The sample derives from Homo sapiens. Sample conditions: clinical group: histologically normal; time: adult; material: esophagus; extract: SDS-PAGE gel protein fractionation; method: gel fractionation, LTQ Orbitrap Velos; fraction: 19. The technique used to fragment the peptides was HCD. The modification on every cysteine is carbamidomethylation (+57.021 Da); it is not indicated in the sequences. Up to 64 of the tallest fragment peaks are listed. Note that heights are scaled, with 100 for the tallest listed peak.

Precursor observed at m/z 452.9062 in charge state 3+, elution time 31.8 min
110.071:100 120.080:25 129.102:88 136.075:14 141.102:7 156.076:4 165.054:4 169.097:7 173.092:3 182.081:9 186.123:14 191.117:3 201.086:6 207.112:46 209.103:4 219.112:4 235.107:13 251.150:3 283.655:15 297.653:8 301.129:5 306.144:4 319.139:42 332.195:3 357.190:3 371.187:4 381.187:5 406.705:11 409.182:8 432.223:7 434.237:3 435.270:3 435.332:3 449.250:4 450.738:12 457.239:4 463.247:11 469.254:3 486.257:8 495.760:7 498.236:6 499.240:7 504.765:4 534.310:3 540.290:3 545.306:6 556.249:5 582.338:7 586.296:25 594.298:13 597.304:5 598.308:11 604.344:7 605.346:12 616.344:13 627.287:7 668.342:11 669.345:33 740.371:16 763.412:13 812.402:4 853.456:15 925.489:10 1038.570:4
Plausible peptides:
1. GKAEAHFALIHY [secure, 99%]
PTMs: none
Elemental formula: C64H93N17O16
Calculated monoisotopic mass: 1355.6986 Da
Precursor mass error: -1.4 ppm
Protein match: Myosin-2 (MYH2, Q9UKX2)
Protein positions: 574-585
Organism: Homo sapiens
Measured neutral mass: 1355.697 Da
Order not fixed by the main ion series: G1-K2, A3-E4
Peak assignments: imm. H 110.071, b3-H2O++ 120.080, imm. Y 136.075, b2-NH3 169.097, AE-CO internal 173.092, y1 182.081, b2 186.123, FA-CO internal 191.117, AE internal 201.086, AH internal 209.103, FA internal 219.112, IH internal 251.150, b6++ 297.653, y2-H2O 301.129, y2 319.139, FAL internal 332.195, b7++ 371.187, b8++ 406.705, AEAH internal 409.182, y3 432.223, ALIH internal 435.270, y7++ 450.738, b5 457.239, b9++ 463.247, HFAL internal 469.254, y8++ 486.257, y4 545.306, y10++ 586.296, b6 594.298, y5 616.344, y6 763.412, b8 812.402, b9 925.489, b10 1038.570